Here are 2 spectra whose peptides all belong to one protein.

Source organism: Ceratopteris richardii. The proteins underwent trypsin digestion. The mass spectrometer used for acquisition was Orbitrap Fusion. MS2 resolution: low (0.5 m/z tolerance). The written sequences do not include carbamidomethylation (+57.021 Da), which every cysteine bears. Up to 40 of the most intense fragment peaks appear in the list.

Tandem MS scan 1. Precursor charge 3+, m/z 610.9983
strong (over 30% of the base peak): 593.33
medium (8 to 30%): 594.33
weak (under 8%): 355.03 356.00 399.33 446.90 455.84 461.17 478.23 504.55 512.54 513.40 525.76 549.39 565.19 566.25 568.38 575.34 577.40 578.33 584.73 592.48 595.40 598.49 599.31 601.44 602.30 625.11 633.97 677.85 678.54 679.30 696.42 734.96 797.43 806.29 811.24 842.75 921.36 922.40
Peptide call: IRLELATLDQISDSEK, 99%
Explained peaks:
y4 478.23
y5 565.19
y7 806.29
y8 921.36
b9 2+ 513.40
b10 2+ 577.40
b11 2+ 633.97
y5 13C 566.25
y8 13C 922.40

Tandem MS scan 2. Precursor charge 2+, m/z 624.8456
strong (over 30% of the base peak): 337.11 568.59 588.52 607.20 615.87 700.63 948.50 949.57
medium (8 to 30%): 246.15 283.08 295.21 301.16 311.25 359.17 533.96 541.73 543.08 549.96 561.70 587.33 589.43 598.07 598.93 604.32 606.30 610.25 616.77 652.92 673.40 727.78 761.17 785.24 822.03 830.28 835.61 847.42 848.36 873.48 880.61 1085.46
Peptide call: NGETFLDLIVK, 99%
Explained peaks:
y2 246.15
y3 359.17
y5 587.33
y6 700.63
y7 847.42
y8 948.50
b3 301.16
b3-H2O 283.08
b8-NH3 873.48
b10-NH3 1085.46
precursor-H2O 2+ 615.87

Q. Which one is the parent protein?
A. UTP--glucose-1-phosphate uridylyltransferase (KP509_39G026800, A0A8T2PZY5).

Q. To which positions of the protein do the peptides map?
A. IRLELATLDQISDSEK (16-31), NGETFLDLIVK (111-121).

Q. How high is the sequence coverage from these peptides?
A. Of 477 residues, they cover 27 (6%).